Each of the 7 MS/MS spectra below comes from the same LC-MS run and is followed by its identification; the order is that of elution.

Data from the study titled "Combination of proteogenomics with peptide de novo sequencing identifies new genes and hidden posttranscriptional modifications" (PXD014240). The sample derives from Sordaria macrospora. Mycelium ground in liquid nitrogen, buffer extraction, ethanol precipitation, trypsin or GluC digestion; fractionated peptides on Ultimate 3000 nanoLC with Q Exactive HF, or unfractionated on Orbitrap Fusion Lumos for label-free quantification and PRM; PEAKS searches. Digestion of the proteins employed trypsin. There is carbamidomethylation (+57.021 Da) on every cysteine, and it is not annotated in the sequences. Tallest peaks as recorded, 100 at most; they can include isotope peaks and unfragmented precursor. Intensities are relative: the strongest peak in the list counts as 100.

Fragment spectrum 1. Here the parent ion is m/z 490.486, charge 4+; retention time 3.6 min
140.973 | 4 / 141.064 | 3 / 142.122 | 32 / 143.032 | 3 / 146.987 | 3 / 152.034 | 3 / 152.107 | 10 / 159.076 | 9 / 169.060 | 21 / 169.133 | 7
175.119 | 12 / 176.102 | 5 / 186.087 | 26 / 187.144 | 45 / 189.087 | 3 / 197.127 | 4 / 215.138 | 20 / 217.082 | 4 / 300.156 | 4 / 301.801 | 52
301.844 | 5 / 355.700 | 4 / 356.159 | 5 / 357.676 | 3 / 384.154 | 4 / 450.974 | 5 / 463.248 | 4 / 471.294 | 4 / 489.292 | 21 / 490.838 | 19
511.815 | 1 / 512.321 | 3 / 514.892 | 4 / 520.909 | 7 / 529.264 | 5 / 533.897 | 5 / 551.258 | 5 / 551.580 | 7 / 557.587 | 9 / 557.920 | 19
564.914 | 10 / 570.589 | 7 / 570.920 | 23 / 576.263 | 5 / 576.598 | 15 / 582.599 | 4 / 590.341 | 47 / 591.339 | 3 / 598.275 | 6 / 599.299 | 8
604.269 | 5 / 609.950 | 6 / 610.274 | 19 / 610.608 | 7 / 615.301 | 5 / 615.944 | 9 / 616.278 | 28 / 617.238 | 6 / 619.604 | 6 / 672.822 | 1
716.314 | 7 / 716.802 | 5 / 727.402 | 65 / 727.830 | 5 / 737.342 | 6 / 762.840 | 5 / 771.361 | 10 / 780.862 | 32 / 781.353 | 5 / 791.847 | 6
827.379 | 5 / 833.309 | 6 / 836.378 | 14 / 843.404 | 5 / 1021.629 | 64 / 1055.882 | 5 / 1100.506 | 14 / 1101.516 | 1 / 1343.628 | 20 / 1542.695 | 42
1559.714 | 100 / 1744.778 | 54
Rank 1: LTGQSEDKEEDHTWRK - 90%
Calculated monoisotopic mass: 1957.9130 Da | Cleavages seen: 7 of 15
Assignments: 590.341 is y4 | 727.402 is y5 | 1100.506 is y8 | 1343.628 is y10 | 1559.714 is y12 | 1744.778 is y14 | 615.944 is y15^3 | 215.138 is b2 | 727.830 is y11-H2O^2 | 1542.695 is y12-NH3 | 771.361 is y12-H2O^2 | 197.127 is b2-H2O | 598.275 is b6-H2O | 187.144 is a2 | 141.064 is internal TG-H2O | 159.076 is internal TG | 186.087 is internal GQ | 189.087 is internal SE-CO | 217.082 is internal SE | 1101.516 is y8 M+1

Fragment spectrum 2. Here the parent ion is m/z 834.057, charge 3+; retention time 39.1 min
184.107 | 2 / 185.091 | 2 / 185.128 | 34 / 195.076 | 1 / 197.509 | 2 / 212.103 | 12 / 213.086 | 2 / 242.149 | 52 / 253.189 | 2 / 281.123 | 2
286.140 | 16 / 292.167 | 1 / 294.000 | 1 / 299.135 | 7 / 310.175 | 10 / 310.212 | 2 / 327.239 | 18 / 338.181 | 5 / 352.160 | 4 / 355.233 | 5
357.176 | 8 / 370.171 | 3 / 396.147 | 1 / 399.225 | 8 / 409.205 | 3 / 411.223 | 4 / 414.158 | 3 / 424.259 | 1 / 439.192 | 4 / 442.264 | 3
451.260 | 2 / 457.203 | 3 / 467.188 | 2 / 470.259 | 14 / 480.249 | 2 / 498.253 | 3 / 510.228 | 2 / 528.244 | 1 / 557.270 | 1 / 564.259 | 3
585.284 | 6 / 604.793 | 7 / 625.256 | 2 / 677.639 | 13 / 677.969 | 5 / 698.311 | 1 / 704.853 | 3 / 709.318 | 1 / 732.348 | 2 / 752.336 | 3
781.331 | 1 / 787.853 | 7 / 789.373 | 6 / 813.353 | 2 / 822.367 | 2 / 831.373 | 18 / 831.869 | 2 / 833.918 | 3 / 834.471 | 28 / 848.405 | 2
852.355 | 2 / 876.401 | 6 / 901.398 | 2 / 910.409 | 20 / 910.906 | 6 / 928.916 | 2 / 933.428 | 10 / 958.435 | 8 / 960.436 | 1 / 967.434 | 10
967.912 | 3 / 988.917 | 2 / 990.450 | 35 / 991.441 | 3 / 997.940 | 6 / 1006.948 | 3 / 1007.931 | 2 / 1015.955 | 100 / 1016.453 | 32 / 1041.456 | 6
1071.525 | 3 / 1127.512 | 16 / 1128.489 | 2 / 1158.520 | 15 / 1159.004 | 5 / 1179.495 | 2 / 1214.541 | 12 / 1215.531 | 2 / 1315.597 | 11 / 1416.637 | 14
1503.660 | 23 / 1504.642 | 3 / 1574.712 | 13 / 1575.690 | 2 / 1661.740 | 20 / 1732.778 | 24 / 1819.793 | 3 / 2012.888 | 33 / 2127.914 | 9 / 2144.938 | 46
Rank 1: ALGLDPNSASASTTSHGGSGFSSTYK - 99%
Calculated monoisotopic mass: 2499.1514 Da | Cleavages seen: 23 of 25
Assignments: 310.175 is y2 | 411.223 is y3 | 498.253 is y4 | 585.284 is y5 | 732.348 is y6 | 789.373 is y7 | 876.401 is y8 | 933.428 is y9 | 990.450 is y10 | 1127.512 is y11 | 564.259 is y11^2 | 1214.541 is y12 | 1315.597 is y13 | 1416.637 is y14 | 1503.660 is y15 | 752.336 is y15^2 | 1574.712 is y16 | 787.853 is y16^2 | 1661.740 is y17 | 831.373 is y17^2 | 1732.778 is y18 | 1819.793 is y19 | 910.409 is y19^2 | 967.434 is y20^2 | 1015.955 is y21^2 | 1158.520 is y24^2 | 185.128 is b2 | 242.149 is b3 | 355.233 is b4 | 470.259 is b5 | 958.435 is b21^2 | 292.167 is y2-H2O | 480.249 is y4-H2O | 822.367 is y17-H2O^2 | 901.398 is y19-H2O^2 | 2012.888 is y21-H2O | 1006.948 is y21-H2O^2 | 2127.914 is y22-H2O | 327.239 is a4 | 442.264 is a5 | 184.107 is internal PN-CO | 185.091 is internal DP-CO | 212.103 is internal PN | 213.086 is internal DP | 281.123 is internal PNS-H2O | 286.140 is internal GLD | 299.135 is internal PNS | 370.171 is internal PNSA | 399.225 is internal LGLD | 414.158 is internal DPNS | 457.203 is internal PNSAS | 528.244 is internal PNSASA | 831.869 is y17^2 M+1 | 910.906 is y19^2 M+1 | 1016.453 is y21^2 M+1

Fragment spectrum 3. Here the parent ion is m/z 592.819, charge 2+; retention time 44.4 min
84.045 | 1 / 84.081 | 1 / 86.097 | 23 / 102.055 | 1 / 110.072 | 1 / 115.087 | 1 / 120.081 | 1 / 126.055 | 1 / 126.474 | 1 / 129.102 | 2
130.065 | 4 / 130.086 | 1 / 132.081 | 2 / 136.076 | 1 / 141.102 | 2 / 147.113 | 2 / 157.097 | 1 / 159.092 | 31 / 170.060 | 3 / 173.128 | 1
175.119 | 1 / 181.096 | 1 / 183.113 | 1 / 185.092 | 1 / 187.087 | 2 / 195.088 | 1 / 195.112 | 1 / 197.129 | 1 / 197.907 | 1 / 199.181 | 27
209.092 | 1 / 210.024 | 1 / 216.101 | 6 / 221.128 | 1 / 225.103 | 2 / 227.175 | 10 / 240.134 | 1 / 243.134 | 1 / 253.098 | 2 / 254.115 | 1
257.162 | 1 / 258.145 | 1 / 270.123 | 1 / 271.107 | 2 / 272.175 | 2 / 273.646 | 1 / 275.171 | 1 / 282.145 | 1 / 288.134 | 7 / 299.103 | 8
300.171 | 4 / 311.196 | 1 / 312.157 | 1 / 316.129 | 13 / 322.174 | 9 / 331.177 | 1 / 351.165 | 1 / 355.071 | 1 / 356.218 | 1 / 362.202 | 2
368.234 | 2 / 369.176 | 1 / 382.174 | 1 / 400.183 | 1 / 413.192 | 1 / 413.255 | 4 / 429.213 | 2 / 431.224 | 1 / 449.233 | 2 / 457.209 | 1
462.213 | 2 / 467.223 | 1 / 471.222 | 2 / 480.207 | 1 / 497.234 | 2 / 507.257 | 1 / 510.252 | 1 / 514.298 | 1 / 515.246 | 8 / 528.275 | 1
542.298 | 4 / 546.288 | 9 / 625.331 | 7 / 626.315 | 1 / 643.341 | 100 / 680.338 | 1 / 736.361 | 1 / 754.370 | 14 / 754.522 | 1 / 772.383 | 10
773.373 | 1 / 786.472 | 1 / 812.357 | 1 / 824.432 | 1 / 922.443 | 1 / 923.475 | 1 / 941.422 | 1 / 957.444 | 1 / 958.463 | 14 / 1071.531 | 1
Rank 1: LLWEPPSSQK - 99%
Calculated monoisotopic mass: 1183.6237 Da | Cleavages seen: 8 of 9
Assignments: 147.113 is y1 | 275.171 is y2 | 362.202 is y3 | 449.233 is y4 | 546.288 is y5 | 273.646 is y5^2 | 643.341 is y6 | 322.174 is y6^2 | 772.383 is y7 | 958.463 is y8 | 227.175 is b2 | 413.255 is b3 | 542.298 is b4 | 129.102 is y1-H2O | 130.086 is y1-NH3 | 257.162 is y2-H2O | 258.145 is y2-NH3 | 431.224 is y4-H2O | 528.275 is y5-H2O | 625.331 is y6-H2O | 626.315 is y6-NH3 | 754.370 is y7-H2O | 471.222 is y8-NH3^2 | 199.181 is a2 | 514.298 is a4 | 157.097 is internal PS-CO | 185.092 is internal PS | 195.112 is internal PP | 272.175 is internal LW-CO | 282.145 is internal PPS | 288.134 is internal WE-CO | 300.171 is internal LW | 316.129 is internal WE | 369.176 is internal PPSS | 400.183 is internal PSSQ | 429.213 is internal LWE | 497.234 is internal PPSSQ | 84.045 is imm E-H2O | 84.081 is imm K-NH3 | 86.097 is imm L/I | 102.055 is imm E | 159.092 is imm W

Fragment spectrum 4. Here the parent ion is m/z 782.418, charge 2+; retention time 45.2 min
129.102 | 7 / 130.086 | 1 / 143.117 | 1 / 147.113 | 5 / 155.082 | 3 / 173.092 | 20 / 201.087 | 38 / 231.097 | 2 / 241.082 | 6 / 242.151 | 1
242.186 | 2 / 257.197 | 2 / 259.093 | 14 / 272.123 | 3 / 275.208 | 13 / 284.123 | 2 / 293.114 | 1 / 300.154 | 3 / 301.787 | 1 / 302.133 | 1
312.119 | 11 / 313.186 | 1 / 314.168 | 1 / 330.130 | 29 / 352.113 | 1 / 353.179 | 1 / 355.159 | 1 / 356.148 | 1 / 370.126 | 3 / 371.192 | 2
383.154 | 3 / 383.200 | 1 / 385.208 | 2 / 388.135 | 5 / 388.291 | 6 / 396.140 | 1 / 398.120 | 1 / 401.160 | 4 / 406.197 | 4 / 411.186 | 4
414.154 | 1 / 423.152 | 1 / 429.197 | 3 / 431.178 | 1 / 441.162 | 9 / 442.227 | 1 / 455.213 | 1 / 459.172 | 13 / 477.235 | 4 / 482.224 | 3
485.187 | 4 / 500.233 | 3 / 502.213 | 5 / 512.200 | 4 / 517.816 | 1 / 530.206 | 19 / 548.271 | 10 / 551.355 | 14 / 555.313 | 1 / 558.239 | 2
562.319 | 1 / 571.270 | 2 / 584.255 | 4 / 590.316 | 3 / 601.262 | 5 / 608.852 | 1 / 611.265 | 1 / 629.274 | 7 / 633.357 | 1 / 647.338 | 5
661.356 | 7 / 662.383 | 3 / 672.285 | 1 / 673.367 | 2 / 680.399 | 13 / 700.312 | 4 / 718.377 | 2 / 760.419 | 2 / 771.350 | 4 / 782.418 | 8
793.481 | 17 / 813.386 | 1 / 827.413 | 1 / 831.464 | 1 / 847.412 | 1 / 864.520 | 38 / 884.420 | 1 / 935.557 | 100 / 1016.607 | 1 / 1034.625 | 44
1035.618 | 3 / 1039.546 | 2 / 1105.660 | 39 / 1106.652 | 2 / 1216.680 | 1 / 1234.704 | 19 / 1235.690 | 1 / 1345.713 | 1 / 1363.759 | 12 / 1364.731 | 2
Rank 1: AEEEAVAAIEYIKK - 99%
Calculated monoisotopic mass: 1562.8192 Da | Cleavages seen: 12 of 13
Assignments: 147.113 is y1 | 275.208 is y2 | 388.291 is y3 | 551.355 is y4 | 680.399 is y5 | 793.481 is y6 | 864.520 is y7 | 935.557 is y8 | 1034.625 is y9 | 517.816 is y9^2 | 1105.660 is y10 | 1234.704 is y11 | 201.087 is b2 | 330.130 is b3 | 459.172 is b4 | 530.206 is b5 | 629.274 is b6 | 700.312 is b7 | 771.350 is b8 | 129.102 is y1-H2O | 130.086 is y1-NH3 | 257.197 is y2-H2O | 662.383 is y5-H2O | 1016.607 is y9-H2O | 608.852 is y11-H2O^2 | 673.367 is y12-H2O^2 | 312.119 is b3-H2O | 441.162 is b4-H2O | 512.200 is b5-H2O | 611.265 is b6-H2O | 173.092 is a2 | 302.133 is a3 | 431.178 is a4 | 502.213 is a5 | 782.418 is precursor^2 | 231.097 is internal EE-CO | 241.082 is internal EE-H2O | 242.151 is internal AVA | 242.186 is internal IK | 259.093 is internal EE | 293.114 is internal EY | 300.154 is internal EAV | 313.186 is internal AVAA | 370.126 is internal EEE-H2O | 371.192 is internal EAVA | 385.208 is internal AAIE | 388.135 is internal EEE | 406.197 is internal IEY | 429.197 is internal EEAV | 477.235 is internal AIEY

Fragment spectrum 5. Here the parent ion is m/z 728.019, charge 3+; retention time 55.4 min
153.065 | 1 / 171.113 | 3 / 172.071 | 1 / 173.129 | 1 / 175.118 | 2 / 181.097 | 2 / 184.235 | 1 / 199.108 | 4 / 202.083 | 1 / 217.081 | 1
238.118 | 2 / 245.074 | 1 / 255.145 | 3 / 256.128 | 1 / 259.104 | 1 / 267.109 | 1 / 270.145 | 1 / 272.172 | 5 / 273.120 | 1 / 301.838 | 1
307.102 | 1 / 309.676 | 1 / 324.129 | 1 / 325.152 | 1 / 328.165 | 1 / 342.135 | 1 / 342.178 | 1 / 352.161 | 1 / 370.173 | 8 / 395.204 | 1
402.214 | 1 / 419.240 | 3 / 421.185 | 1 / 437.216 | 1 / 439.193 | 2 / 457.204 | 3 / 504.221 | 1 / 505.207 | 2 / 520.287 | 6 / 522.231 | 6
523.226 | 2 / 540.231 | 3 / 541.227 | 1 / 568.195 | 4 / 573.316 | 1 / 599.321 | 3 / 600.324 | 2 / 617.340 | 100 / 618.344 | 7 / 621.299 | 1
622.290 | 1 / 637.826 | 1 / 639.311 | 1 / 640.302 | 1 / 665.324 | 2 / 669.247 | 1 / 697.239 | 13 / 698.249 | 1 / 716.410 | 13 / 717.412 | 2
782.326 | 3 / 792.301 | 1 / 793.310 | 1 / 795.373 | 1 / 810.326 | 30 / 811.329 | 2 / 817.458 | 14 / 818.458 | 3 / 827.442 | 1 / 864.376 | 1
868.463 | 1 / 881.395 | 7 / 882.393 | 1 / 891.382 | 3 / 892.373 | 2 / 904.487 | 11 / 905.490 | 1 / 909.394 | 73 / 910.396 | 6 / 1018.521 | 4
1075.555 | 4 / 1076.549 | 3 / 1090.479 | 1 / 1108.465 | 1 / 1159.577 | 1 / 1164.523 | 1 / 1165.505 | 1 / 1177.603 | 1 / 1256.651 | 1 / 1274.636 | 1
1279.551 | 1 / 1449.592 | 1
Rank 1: DEEGHELVPTGNSTVPTFPR - 99%
Calculated monoisotopic mass: 2181.0338 Da | Cleavages seen: 15 of 19
Assignments: 175.118 is y1 | 272.172 is y2 | 419.240 is y3 | 520.287 is y4 | 617.340 is y5 | 716.410 is y6 | 817.458 is y7 | 904.487 is y8 | 1018.521 is y9 | 1075.555 is y10 | 245.074 is b2 | 568.195 is b5 | 697.239 is b6 | 810.326 is b7 | 909.394 is b8 | 1164.523 is b11 | 255.145 is y2-NH3 | 402.214 is y3-NH3 | 1159.577 is y11-NH3 | 891.382 is b8-H2O | 217.081 is a2 | 669.247 is a6 | 782.326 is a7 | 881.395 is a8 | 171.113 is internal PT-CO | 172.071 is internal GN | 181.097 is internal PT-H2O | 199.108 is internal PT | 202.083 is internal NS | 238.118 is internal PTG-H2O | 256.128 is internal PTG | 259.104 is internal GNS | 267.109 is internal HE | 273.120 is internal TGN | 324.129 is internal EGH | 370.173 is internal PTGN | 437.216 is internal GHEL | 457.204 is internal PTGNS | 618.344 is y5 M+1 | 698.249 is b6 M+1 | 717.412 is y6 M+1 | 811.329 is b7 M+1 | 818.458 is y7 M+1 | 882.393 is a8 M+1 | 905.490 is y8 M+1 | 910.396 is b8 M+1

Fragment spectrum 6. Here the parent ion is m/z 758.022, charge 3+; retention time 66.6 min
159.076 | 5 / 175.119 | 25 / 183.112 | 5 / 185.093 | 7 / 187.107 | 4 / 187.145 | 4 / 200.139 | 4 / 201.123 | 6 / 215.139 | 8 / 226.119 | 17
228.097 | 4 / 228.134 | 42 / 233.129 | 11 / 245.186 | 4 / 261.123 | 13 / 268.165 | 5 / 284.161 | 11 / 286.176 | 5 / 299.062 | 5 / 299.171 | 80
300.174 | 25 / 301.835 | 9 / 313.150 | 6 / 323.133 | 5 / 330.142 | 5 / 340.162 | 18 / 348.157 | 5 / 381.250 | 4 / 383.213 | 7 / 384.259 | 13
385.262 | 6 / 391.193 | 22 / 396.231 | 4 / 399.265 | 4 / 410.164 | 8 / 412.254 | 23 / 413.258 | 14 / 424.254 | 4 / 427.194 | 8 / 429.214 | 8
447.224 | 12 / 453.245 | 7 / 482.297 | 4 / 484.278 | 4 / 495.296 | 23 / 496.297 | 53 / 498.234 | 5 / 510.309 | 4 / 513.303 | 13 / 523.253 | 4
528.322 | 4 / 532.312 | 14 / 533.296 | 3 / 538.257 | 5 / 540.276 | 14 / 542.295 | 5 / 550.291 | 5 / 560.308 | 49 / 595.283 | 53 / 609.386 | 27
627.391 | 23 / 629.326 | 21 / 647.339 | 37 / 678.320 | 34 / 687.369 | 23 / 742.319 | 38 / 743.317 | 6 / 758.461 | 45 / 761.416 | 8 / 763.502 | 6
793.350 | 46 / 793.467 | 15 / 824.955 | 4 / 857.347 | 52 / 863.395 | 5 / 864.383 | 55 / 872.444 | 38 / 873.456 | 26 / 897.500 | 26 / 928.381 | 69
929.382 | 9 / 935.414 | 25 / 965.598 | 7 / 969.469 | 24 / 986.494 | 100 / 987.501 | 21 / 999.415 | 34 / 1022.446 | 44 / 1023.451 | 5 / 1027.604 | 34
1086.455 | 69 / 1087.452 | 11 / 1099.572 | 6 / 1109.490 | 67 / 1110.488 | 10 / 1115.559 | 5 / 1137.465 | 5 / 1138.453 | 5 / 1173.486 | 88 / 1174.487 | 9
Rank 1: YPSVISPQNLSSAADM[+15.9949]GFTDR - 99%
Calculated monoisotopic mass: 2271.0478 Da | Cleavages seen: 17 of 20
Assignments: 175.119 is y1 | 391.193 is y3 | 538.257 is y4 | 595.283 is y5 | 742.319 is y6 | 857.347 is y7 | 928.381 is y8 | 999.415 is y9 | 1086.455 is y10 | 1173.486 is y11 | 261.123 is b2 | 348.157 is b3 | 447.224 is b4 | 560.308 is b5 | 647.339 is b6 | 872.444 is b8 | 986.494 is b9 | 1099.572 is b10 | 678.320 is y6-CH4SO | 793.350 is y7-CH4SO | 864.383 is y8-CH4SO | 1022.446 is y10-CH4SO | 1109.490 is y11-CH4SO | 330.142 is b3-H2O | 429.214 is b4-H2O | 542.295 is b5-H2O | 629.326 is b6-H2O | 969.469 is b9-NH3 | 233.129 is a2 | 532.312 is a5 | 159.076 is internal SA | 183.112 is internal IS-H2O | 185.093 is internal PS | 187.107 is internal SV | 200.139 is internal NL-CO | 201.123 is internal IS | 226.119 is internal PQ | 228.134 is internal NL | 284.161 is internal PSV | 313.150 is internal SPQ | 340.162 is internal PQN | 427.194 is internal SPQN | 453.245 is internal PQNL | 484.278 is internal PSVIS | 540.276 is internal PQNLS | 743.317 is y6 M+1 | 929.382 is y8 M+1 | 987.501 is b9 M+1 | 1023.451 is y10-CH4SO M+1 | 1087.452 is y10 M+1 | 1110.488 is y11-CH4SO M+1 | 1174.487 is y11 M+1

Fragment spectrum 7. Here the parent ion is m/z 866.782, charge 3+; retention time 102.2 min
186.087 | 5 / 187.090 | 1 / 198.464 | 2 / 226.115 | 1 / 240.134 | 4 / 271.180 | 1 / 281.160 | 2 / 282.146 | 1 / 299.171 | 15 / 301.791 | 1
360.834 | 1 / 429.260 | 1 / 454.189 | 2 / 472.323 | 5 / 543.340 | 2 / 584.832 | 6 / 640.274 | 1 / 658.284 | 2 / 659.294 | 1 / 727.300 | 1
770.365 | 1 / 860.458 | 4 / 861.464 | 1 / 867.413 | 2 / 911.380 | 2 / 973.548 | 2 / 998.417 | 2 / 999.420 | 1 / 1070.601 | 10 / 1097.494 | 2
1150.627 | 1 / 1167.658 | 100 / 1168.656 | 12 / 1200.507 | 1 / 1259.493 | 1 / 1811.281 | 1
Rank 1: NALPDSATWSTTSVPPLCLDALLR - 90%
Calculated monoisotopic mass: 2597.3159 Da | Cleavages seen: 8 of 23
Assignments: 472.323 is y4 | 860.458 is y7 | 973.548 is y8 | 1070.601 is y9 | 1167.658 is y10 | 186.087 is b2 | 299.171 is b3 | 770.365 is b8 | 1150.627 is y10-NH3 | 281.160 is b3-H2O | 282.146 is b3-NH3 | 658.284 is internal PDSATW | 187.090 is b2 M+1 | 861.464 is y7 M+1 | 1168.656 is y10 M+1